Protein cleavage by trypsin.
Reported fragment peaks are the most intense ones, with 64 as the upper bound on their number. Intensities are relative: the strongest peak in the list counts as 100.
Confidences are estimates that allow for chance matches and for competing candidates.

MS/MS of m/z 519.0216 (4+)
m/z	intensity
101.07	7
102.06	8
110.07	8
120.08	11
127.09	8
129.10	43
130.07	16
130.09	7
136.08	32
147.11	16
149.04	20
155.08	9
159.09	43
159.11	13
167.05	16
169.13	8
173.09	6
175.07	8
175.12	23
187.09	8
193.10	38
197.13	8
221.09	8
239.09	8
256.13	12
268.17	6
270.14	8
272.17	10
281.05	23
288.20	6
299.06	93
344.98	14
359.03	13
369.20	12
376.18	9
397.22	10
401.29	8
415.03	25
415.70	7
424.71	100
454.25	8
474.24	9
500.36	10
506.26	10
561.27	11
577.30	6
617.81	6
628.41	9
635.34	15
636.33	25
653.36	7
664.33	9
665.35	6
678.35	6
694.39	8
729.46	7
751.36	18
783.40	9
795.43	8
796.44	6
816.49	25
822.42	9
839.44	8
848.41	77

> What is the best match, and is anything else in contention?
QEKPVAWLSSVPSSAHGHR
How sure: 0.99
Runners-up: none close

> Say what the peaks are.
175.12 (y1 +R) | 369.20 (y3 +GH) | 506.26 (y4 +H) | 577.30 (y5 +A) | 664.33 (y6 +S) | 751.36 (y7 +S) | 376.18 (y7^2) | 848.41 (y8 +P) | 424.71 (y8^2) | 474.24 (y9^2 +V) | 561.27 (y11^2 +SS) | 617.81 (y12^2 +L) | 653.36 (b6) | 839.44 (b7 +W) | 415.70 (y8-H2O^2) | 635.34 (b6-H2O) | 636.33 (b6-NH3) | 822.42 (b7-NH3) | 101.07 (a1) | 169.13 (int PV-CO) | 175.07 (int SS) | 197.13 (int PV) | 268.17 (int PVA) | 102.06 (imm E) | 110.07 (imm H) | 159.09 (imm W)
Probably mixed in: GYSTQVLLR, charge 2, m/z 518.79; its peaks: 221.09 (b2) | 288.20 (y2) | 401.29 (y3) | 500.36 (y4) | 628.41 (y5) | 816.49 (y7)